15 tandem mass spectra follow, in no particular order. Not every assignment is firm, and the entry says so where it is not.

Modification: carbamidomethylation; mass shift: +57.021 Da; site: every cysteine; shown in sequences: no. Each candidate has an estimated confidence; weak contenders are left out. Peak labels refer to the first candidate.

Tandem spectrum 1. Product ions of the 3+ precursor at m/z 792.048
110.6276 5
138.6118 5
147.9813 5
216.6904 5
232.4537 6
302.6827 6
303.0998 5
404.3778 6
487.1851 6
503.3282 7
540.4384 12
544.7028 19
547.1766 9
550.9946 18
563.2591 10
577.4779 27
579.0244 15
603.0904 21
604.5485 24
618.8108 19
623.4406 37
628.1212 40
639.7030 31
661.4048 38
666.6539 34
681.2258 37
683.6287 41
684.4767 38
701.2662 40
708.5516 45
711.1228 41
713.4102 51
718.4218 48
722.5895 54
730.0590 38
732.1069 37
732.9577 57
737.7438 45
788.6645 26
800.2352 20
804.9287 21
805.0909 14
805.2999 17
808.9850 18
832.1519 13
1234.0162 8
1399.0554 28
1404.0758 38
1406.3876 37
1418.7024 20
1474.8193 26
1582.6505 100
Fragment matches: no ion series assigned
Sequence: no reliable match

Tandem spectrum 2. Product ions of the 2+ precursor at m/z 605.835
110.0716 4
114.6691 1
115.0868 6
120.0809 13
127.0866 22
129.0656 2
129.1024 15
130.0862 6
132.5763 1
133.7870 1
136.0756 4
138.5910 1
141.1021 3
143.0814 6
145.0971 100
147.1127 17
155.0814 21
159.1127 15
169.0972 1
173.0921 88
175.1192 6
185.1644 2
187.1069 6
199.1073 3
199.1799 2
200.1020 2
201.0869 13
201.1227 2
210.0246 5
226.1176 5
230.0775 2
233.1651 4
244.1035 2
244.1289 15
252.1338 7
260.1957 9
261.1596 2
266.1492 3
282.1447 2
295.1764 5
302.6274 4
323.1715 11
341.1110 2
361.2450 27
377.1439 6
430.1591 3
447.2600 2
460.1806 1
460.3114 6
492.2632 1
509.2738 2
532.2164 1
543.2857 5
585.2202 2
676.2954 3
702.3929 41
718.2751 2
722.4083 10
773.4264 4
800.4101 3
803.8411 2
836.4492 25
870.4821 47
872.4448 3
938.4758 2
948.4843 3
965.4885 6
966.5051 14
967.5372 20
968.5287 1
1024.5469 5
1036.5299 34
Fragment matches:
ion	m/z
y1 +R	175.1192
y6	702.3929
y7 +A	773.4264
y8 +P	870.4821
y9 +P	967.5372
y10 +G	1024.5469
b2 +SV	187.1069
b3 +G	244.1289
b6 +PPA	509.2738
b11	1036.5299
b2-H2O	169.0972
b3-H2O	226.1176
b4-H2O	323.1715
a2	159.1127
int. GPP	252.1338
int. PPA	266.1492
imm. Y	136.0756
Sequence: SVGPPAPGPLYR
Estimated probability: 80%
Could also be: anything else 20%

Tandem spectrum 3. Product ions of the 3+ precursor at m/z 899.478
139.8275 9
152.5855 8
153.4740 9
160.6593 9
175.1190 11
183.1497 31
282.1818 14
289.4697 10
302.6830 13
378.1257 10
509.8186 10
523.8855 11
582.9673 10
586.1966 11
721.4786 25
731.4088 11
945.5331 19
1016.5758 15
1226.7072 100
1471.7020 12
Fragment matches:
ion	m/z
y1 +R	175.1190
y7	731.4088
y9 +LT	945.5331
y10 +A	1016.5758
y12 +PI	1226.7072
int. PIA	282.1818
Sequence: GFERPSPIQEESIPIALTGSDILAR
Estimated probability: 60%
Could also be: anything else 40%

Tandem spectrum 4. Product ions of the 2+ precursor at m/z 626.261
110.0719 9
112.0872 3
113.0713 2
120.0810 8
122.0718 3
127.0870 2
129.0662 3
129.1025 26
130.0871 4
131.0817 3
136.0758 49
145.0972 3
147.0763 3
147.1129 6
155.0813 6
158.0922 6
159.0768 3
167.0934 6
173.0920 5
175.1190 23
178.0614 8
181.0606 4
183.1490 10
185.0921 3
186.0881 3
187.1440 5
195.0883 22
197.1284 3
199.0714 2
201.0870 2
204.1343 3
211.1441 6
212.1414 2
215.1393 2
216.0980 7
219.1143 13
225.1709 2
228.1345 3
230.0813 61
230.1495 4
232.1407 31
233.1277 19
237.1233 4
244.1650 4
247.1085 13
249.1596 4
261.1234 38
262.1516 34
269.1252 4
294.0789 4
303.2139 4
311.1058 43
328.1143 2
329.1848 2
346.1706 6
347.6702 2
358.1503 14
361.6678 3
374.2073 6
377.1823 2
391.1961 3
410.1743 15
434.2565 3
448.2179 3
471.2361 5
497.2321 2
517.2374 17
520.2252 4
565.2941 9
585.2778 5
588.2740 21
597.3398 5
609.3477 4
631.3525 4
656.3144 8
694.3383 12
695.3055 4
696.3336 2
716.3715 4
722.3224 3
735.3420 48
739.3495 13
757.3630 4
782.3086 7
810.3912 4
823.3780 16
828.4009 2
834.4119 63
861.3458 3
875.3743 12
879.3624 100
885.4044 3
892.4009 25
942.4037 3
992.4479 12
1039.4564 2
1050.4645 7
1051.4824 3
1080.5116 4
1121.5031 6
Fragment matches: no ion series assigned
Sequence: not identified

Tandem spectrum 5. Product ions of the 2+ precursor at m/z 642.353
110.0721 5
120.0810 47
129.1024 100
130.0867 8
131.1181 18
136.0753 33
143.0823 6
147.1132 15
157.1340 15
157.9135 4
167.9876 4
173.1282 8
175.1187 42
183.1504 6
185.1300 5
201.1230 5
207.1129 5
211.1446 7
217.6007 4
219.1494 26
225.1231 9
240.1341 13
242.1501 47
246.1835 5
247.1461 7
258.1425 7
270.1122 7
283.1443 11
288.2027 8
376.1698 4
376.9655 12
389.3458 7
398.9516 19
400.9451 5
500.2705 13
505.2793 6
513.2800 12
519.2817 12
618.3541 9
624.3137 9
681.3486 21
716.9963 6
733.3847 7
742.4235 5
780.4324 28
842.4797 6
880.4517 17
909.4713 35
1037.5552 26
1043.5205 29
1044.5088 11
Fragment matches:
ion	m/z
y1 +R	175.1187
y2 +L	288.2027
y5 +YET	681.3486
y6 +V	780.4324
y7 +E	909.4713
y8 +K	1037.5552
y8++	519.2817
b2 +FV	247.1461
a2	219.1494
imm. F	120.0810
imm. Y	136.0753
Sequence: FVKEVYETLR
Estimated probability: 90%
Monoisotopic mass: 1282.6921 Da | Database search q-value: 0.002 | Species: Brachypodium distachyon

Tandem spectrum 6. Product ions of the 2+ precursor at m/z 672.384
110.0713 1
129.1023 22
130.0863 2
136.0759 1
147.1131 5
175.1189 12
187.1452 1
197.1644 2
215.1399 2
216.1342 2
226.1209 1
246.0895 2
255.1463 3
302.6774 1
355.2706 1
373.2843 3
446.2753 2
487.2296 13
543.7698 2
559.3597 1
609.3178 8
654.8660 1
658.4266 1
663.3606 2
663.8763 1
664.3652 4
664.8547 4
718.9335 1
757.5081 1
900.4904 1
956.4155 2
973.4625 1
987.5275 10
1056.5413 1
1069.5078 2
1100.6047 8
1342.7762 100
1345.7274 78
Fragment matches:
ion	m/z
y1 +R	175.1189
y4 +GTL	446.2753
y5 +I	559.3597
y6 +V	658.4266
y7 +V	757.5081
b2 +MN	246.0895
b10	1056.5413
p-NH3++	663.8763
Sequence: MNANRVVIGTLR
Estimated probability: 90%
Monoisotopic mass: 1342.7503 Da | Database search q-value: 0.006 | Species: Brachypodium distachyon

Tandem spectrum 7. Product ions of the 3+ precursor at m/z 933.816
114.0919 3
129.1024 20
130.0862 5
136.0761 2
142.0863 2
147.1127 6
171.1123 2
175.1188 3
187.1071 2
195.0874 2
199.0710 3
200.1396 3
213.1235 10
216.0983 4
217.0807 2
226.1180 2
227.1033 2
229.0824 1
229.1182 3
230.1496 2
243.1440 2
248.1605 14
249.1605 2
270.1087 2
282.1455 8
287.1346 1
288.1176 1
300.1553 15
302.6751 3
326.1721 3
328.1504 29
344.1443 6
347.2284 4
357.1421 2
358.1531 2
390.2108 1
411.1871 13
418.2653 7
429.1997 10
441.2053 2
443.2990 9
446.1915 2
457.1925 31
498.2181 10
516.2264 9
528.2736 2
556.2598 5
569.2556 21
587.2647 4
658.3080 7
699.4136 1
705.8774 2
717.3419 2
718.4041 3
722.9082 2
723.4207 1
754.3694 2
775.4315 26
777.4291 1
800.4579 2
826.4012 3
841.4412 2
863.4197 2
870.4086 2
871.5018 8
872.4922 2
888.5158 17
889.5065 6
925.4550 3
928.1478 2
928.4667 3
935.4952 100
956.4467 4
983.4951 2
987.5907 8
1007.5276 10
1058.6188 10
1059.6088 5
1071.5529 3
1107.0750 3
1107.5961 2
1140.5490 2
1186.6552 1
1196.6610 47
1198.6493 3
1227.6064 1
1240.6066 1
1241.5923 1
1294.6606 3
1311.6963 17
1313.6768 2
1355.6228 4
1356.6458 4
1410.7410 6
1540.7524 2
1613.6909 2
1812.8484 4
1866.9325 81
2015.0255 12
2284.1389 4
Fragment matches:
ion	m/z
y1 +K	147.1127
y2 +T	248.1605
y3 +V	347.2284
y4 +A	418.2653
y8	718.4041
y9 +G	775.4315
y10 +L	888.5158
y11 +V	987.5907
y12 +A	1058.6188
y16++	722.9082
y21++	1007.5276
b1 +[+42.0106]-V	142.0863
b2 +A	213.1235
b3 +S	300.1553
b4 +E	429.1997
b5 +S	516.2264
b6 +A	587.2647
b7 +A	658.3080
b12	1240.6066
b13 +D	1355.6228
b18	1812.8484
y1-H2O	129.1024
y1-NH3	130.0862
y2-H2O	230.1496
b3-H2O	282.1455
b4-H2O	411.1871
b5-H2O	498.2181
b6-H2O	569.2556
a1	114.0919
p-NH3+++	928.1478
int. ASE-H2O	270.1087
int. ASE	288.1176
int. PVE	326.1721
Sequence: [+42.0106]-VASESAAKPVEEDGSNKAVLGGSGVAVTK
Estimated probability: 99%
Monoisotopic mass: 2798.4298 Da | Species: Brachypodium distachyon

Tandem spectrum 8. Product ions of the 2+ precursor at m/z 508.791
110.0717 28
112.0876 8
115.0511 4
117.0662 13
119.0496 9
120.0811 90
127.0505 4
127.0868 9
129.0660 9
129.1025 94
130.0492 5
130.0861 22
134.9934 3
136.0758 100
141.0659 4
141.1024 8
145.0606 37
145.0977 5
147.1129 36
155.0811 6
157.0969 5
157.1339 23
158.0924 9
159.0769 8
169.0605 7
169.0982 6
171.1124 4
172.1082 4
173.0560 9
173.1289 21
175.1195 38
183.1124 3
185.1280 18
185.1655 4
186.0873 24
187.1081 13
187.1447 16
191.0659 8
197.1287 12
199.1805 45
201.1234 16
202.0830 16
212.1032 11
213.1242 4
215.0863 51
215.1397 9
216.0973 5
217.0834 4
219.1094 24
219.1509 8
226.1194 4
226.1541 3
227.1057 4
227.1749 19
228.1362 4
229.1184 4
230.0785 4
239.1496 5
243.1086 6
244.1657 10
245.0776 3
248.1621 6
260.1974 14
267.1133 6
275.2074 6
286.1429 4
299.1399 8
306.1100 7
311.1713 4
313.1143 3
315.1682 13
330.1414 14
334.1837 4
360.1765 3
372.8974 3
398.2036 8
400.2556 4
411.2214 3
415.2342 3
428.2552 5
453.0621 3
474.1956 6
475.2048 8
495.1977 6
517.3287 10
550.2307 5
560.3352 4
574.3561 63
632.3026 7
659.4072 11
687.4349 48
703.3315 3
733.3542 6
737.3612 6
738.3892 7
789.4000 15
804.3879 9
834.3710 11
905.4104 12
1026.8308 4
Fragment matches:
ion	m/z
y1 +K	147.1129
y2 +I	260.1974
y5 +SGL	517.3287
y6 +G	574.3561
y7 +L	687.4349
b2 +SG	145.0606
b3 +G	202.0830
b4 +Q	330.1414
y1-H2O	129.1025
y1-NH3	130.0861
y9-NH3++	428.2552
b2-H2O	127.0505
b4-NH3	313.1143
a2	117.0662
int. GGQ	243.1086
int. LGSG	315.1682
Sequence: SGGQLGSGLIK
Estimated probability: 95%
Monoisotopic mass: 1015.5662 Da | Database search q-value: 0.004 | Species: Brachypodium distachyon

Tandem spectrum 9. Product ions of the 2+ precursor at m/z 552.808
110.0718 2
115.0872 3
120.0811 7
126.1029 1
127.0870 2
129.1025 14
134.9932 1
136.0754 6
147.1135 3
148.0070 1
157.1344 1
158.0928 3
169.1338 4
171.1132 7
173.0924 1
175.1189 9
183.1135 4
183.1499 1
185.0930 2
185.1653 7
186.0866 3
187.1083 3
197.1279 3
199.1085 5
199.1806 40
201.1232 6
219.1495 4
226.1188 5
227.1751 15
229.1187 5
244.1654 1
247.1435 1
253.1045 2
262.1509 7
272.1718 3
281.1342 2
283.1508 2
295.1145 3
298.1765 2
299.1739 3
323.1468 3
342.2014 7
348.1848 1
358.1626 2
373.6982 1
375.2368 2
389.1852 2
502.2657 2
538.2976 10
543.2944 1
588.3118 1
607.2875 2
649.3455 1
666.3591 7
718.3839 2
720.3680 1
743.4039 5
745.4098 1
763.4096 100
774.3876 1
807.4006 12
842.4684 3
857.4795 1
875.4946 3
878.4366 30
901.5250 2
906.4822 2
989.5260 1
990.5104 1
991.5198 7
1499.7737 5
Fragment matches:
ion	m/z
y1 +R	175.1189
y2 +S	262.1509
y3 +L	375.2368
y4 +Y	538.2976
y5 +Q	666.3591
y6 +P	763.4096
y7 +D	878.4366
y8 +L	991.5198
b2 +IL	227.1751
b3 +D	342.2014
y1-NH3	158.0928
y6-NH3++	373.6982
a2	199.1806
int. LS-H2O	183.1135
int. LS	201.1232
int. PQ	226.1188
int. LD	229.1187
int. PQYL	502.2657
imm. Y	136.0754
Sequence: ILDPQYLSR
Estimated probability: 99%
Monoisotopic mass: 1103.5975 Da | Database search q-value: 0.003 | Species: Brachypodium distachyon

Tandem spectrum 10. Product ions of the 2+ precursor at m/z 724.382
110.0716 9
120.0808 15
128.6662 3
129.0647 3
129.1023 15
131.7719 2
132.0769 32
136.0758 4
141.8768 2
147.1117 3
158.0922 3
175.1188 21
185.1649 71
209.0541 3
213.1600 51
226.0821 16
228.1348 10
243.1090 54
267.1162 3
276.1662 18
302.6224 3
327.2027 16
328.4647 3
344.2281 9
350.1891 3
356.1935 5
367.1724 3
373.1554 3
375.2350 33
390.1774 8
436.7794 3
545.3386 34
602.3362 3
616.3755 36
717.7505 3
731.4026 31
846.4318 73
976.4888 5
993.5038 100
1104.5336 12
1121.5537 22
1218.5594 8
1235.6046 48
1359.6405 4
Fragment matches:
ion	m/z
y1 +K	147.1117
y5	545.3386
y9	1121.5537
y10 +N	1235.6046
b2 +VL	213.1600
b3 +N	327.2027
y1-H2O	129.1023
y9-NH3	1104.5336
y10-NH3	1218.5594
a2	185.1649
imm. F	120.0808
Sequence: VLNNWFEGEVLK
Estimated probability: 55%
Could also be: anything else 45%

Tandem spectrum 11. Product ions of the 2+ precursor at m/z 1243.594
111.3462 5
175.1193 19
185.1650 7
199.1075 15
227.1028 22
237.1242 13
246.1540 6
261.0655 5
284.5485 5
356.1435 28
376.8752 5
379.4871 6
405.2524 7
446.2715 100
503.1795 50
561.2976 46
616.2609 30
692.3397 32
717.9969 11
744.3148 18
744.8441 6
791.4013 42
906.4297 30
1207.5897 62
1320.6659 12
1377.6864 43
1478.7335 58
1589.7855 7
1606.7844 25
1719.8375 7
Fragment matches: no ion series assigned
Sequence: no peptide assigned

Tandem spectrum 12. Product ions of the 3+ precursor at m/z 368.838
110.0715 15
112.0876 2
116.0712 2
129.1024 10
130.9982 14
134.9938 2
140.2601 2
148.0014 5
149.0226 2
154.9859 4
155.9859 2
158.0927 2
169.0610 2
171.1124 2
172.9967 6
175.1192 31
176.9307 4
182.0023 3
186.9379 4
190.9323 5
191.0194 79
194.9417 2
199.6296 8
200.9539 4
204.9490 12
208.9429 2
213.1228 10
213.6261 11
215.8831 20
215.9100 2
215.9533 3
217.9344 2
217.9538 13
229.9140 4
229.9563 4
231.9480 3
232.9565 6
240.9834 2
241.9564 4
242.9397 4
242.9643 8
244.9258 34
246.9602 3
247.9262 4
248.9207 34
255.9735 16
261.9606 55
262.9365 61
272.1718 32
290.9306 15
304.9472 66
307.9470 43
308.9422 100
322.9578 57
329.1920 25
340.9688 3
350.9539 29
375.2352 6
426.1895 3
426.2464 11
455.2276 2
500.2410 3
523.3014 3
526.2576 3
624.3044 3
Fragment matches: no ion series assigned
Sequence: unknown

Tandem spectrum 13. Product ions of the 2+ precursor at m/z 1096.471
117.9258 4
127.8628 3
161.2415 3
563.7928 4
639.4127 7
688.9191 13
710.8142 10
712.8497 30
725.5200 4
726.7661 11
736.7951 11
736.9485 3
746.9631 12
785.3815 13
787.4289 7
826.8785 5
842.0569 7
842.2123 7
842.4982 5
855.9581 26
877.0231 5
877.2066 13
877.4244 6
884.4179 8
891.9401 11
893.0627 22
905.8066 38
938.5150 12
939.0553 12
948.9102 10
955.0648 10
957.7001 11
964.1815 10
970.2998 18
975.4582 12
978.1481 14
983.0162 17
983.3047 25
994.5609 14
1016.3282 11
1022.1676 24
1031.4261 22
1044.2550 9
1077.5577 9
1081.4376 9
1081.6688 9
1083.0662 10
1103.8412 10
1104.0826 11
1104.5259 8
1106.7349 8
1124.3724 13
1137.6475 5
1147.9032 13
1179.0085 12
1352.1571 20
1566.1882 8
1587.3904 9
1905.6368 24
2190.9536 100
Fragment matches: no ion series assigned
Sequence: unknown

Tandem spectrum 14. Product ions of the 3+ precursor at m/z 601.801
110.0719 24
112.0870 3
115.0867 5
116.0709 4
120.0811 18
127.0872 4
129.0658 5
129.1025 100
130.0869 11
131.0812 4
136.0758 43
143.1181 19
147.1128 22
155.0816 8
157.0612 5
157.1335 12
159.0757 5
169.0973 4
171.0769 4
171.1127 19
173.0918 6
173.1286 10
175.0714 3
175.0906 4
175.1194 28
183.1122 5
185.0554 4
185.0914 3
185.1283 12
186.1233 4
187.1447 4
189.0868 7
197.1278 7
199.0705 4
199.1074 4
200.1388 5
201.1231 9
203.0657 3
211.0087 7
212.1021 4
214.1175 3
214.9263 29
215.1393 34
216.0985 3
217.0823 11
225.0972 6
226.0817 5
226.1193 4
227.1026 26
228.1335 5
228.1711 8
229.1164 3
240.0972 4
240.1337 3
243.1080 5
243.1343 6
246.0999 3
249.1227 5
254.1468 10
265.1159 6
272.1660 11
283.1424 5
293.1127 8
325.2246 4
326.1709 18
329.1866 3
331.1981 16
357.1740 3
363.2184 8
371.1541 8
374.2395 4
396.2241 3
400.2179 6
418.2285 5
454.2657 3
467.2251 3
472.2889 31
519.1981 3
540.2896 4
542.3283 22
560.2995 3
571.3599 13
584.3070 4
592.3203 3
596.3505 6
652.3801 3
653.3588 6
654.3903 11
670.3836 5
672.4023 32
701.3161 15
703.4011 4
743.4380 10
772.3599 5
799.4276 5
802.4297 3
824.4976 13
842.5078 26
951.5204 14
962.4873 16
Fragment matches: no ion series assigned
Sequence: unidentified

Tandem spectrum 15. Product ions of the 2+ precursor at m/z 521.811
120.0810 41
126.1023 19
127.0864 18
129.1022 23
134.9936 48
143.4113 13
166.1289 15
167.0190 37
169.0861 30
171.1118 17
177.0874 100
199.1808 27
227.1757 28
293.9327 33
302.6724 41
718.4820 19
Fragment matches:
ion	m/z
y2 +TG	177.0874
b2 +LL	227.1757
a2	199.1808
Sequence: LLLQEAVVTG
Estimated probability: 60%
Could also be: anything else 40%

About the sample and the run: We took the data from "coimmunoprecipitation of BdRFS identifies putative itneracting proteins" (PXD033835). The sample was prepared from Brachypodium distachyon. The study looks for proteins that interact with the Brachypodium distachyon Regulator of Stress and Flowering protein (BdRFS) in healthy leaf tissue. An N-terminally His-SUMO-tagged BdRFS, truncated by its first 45 residues to make it soluble, was used as bait for co-immunoprecipitation, and the eluted proteins were identified by LC-MS/MS. Digest: trypsin. Measured on Q Exactive HF. The software merged each recognised isotope cluster into one peak at charge 1.